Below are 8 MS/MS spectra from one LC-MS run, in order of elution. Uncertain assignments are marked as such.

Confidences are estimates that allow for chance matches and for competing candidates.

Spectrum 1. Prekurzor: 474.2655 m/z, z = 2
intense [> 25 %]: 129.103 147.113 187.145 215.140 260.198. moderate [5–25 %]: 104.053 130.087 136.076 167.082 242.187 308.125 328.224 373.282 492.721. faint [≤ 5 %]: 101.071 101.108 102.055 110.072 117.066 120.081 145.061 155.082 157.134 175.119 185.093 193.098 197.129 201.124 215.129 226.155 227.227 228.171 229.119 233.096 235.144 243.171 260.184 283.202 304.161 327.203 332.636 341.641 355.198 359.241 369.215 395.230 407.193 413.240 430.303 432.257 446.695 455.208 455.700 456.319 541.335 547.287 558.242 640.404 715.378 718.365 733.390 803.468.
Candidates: no peptide assigned

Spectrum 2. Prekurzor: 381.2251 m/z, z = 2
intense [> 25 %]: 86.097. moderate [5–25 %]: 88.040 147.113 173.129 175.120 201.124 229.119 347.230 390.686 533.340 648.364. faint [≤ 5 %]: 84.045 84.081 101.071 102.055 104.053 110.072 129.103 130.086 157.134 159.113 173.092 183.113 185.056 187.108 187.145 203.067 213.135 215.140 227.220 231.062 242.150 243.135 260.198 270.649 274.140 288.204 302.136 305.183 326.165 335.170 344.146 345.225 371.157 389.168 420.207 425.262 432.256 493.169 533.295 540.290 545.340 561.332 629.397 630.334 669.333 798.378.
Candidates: {"IDSVSLK": "75%"}
Annotation: imm L/I = 86.097, y6 = 648.364, a2 = 201.124, y1 = 147.113, imm D = 88.040, y3 = 347.230, b2 = 229.119, DS-H2O internal = 185.056, y1-H2O = 129.103, DS internal = 203.067, y2 = 260.198, y1-NH3 = 130.086, SVS internal = 274.140, imm K-NH3 = 84.081, SV-CO internal = 159.113, DSVS internal = 389.168, y4-NH3 2+ = 215.140, SV internal = 187.108, DSV internal = 302.136
Probable second peptide in the scan: DDIEEDHLR (3+, m/z 381.18): y1 = 175.120, b2 = 231.062, y2 = 288.204, b3 = 344.146, y3 = 425.262, y4 = 540.290, y5 = 669.333, y6 = 798.378

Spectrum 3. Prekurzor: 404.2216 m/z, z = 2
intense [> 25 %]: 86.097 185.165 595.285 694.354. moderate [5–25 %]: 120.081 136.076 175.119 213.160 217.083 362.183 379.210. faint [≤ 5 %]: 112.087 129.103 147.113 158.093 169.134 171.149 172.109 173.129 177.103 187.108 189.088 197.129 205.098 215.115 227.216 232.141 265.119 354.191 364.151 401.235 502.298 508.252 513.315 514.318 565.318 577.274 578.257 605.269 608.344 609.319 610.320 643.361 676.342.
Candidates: none found

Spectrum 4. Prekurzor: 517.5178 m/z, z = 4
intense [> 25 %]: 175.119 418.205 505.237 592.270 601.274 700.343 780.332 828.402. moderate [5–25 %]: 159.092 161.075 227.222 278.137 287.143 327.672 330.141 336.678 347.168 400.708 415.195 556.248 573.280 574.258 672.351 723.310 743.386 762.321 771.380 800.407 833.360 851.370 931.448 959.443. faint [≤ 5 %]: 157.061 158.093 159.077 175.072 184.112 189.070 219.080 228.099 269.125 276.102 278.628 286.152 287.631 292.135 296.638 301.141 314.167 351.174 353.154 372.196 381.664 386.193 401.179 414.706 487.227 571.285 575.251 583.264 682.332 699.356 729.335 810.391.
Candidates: unidentified

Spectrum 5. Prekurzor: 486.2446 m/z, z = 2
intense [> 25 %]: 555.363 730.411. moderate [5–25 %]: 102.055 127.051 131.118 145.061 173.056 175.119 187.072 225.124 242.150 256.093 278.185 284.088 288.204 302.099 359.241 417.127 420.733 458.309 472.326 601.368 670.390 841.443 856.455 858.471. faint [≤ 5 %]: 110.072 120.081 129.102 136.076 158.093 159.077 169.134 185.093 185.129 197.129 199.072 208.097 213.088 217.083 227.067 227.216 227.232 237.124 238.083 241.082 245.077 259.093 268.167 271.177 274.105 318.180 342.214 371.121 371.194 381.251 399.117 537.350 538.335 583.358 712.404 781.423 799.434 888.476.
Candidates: no peptide assigned
Part of the spectrum fits: LQEEIALR (2+, m/z 486.28): y1 = 175.119, b2 = 242.150, y2 = 288.204, y3 = 359.241, b3 = 371.194, y4 = 472.326, y5 = 601.368, y6 = 730.411, y7 = 858.471

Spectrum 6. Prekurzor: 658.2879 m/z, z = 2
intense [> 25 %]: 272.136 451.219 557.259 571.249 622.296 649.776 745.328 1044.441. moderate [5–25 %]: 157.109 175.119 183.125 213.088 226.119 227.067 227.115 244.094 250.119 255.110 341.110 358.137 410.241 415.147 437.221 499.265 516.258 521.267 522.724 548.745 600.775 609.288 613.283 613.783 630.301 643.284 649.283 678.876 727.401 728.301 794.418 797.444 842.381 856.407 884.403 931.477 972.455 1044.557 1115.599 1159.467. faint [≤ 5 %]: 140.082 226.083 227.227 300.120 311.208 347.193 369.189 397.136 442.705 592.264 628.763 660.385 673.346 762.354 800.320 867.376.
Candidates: unidentified
Part of the spectrum fits: DQNYPGAIAIHHPNVAEK (3+, m/z 658.67): b2 = 244.094, y3 = 347.193, b3 = 358.137, y7 = 794.418, y8 = 931.477, y9 = 1044.557, y10 = 1115.599

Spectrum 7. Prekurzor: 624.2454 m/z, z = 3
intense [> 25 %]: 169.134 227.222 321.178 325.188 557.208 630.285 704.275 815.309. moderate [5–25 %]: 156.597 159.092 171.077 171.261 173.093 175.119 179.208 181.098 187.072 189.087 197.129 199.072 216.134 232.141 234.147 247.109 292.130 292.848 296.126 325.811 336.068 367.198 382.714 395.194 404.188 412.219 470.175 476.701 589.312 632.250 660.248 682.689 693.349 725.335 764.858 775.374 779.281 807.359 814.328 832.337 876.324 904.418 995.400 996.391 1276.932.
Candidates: {"ESPVQC[+45.9877]GEYQFSC[+45.9877]SSK": "90%"}
Annotation: y6 = 704.275, PVQ internal = 325.188, y5 = 557.208, y7-NH3 = 815.309, y3 = 321.178, y7 = 832.337, y8 = 995.400, y4 = 470.175, PVQC[+45.9877]GE internal = 660.248, y2 = 234.147, C[+45.9877]GE internal = 336.068, b3-H2O = 296.126, b8 = 876.324, a2 = 189.087, b4-H2O = 395.194, b2-H2O = 199.072, y7-H2O = 814.328, SPVQ internal = 412.219, y2-H2O = 216.134

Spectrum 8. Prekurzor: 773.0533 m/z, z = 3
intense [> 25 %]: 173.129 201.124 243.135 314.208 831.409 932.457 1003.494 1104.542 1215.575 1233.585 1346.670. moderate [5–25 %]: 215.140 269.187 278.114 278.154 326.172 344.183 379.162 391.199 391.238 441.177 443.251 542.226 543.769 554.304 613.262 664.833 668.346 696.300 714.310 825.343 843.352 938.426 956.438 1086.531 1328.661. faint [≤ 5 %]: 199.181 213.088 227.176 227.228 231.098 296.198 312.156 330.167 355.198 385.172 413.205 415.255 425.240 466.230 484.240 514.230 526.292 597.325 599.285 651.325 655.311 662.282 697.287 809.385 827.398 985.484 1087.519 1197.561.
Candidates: no reliable match

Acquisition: Species of origin: Danio rerio. Protein digestion was performed with trypsin. Fragmented by HCD.